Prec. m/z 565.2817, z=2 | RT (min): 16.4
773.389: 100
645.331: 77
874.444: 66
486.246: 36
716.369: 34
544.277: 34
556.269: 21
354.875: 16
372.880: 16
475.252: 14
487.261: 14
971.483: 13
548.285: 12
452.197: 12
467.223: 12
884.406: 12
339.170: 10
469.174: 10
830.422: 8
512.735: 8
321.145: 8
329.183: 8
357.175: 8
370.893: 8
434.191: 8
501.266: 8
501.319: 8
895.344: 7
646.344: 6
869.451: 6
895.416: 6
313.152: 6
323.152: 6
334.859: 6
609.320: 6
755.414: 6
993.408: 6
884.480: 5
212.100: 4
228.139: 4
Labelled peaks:
y5 487.261
y6 544.277
y7 645.331
y8 716.369
y9 773.389
y10 874.444
y11 971.483
y11++ 486.246
b4 357.175
b4-H2O 339.170
b6-H2O 467.223
a4 329.183
parent-H2O++ 556.269
int. GPTG 313.152
Best hit: TGPTGATGSAGPR, probability 0.99
Elemental formula: C45H76N16O18
Calculated monoisotopic mass: 1128.5523 Da
Precursor error: -3.1 ppm
Explained intensity: 67%
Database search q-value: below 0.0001
Neutral mass: 1128.549 Da
Stretches of unproven order: T1-G2, S9-R13

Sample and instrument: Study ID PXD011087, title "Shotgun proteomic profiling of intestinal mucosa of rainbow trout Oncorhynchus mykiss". Sample organism: Oncorhynchus mykiss. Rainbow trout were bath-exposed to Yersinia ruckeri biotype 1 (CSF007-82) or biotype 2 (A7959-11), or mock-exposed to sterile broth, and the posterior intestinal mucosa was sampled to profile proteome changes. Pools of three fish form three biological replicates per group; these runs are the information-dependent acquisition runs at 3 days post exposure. Cleaved with trypsin. Mass spectrometer used: TripleTOF 5600.